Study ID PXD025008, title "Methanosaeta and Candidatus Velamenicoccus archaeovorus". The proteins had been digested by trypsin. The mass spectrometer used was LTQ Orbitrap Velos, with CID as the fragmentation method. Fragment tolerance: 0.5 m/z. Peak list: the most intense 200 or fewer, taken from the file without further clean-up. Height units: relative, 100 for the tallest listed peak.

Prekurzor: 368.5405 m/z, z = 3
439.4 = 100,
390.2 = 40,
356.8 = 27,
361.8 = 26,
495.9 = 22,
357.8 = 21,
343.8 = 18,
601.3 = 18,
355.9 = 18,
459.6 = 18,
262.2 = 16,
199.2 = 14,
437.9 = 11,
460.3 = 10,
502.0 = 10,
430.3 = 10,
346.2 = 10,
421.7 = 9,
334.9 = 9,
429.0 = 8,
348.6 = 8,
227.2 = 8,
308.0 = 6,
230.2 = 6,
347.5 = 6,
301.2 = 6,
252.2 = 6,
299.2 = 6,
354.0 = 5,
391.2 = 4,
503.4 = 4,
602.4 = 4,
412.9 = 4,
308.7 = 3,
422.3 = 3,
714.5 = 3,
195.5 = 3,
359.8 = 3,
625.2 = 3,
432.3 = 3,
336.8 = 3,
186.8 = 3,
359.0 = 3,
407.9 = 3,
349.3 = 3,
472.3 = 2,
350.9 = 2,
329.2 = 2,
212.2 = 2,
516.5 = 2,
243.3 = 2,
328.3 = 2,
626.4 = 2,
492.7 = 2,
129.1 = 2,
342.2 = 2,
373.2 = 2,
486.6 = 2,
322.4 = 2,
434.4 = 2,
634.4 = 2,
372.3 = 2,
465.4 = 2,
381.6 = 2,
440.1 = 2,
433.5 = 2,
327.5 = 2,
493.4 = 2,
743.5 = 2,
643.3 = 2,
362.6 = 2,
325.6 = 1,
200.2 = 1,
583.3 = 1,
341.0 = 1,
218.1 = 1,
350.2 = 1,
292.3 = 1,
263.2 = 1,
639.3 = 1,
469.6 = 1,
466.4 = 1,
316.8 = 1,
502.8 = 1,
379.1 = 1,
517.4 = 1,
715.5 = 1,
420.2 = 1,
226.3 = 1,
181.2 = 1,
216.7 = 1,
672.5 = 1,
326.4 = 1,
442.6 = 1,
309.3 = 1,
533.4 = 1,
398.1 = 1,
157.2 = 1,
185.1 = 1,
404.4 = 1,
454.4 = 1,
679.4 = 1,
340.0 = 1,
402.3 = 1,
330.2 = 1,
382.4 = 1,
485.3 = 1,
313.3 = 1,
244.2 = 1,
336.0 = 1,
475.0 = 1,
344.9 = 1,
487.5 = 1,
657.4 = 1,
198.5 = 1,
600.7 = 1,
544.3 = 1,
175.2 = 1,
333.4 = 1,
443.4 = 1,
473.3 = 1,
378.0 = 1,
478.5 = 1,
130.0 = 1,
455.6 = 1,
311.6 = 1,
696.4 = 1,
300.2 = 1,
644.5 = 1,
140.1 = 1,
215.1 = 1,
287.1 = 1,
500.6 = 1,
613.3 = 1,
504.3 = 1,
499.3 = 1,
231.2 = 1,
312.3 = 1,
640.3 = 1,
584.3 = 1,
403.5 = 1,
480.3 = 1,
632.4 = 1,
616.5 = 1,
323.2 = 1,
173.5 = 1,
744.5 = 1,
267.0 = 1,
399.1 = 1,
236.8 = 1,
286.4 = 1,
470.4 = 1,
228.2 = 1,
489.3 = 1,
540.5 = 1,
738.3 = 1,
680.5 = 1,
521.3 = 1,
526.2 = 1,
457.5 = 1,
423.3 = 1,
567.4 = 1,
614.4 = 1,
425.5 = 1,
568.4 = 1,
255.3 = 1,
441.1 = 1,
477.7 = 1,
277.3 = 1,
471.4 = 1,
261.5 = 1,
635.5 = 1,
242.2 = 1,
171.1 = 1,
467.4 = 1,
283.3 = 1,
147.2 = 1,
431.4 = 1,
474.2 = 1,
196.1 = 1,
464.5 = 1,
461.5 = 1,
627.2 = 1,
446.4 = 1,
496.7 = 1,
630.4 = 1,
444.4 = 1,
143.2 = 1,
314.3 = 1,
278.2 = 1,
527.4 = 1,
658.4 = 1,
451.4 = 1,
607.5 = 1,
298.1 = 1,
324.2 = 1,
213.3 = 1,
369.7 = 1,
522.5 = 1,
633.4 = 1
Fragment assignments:
mz,ion
262.2,y2 +SR
390.2,y3 +Q
503.4,y4 +I
252.2,y4^2+
437.9,y7^2+ +IEE
502.0,y8^2+ +K
230.2,b2 +TK
472.3,b4 +IE
601.3,b5 +E
301.2,b5^2+
714.5,b6 +I
421.7,b7^2+ +Q
212.2,b2-H2O
391.2,y3 13C
473.3,b4 13C
504.3,y4 13C
602.4,b5 13C
715.5,b6 13C
Candidates, best first: {"TKIEEIQSR": "firm"}
Calculated monoisotopic mass: 1102.5982 Da; Precursor mass error: +1.3 ppm; Share of listed intensity explained: 22%; Observed mass: 1102.600 Da; Stretches of unproven order: I3-E4, S8-R9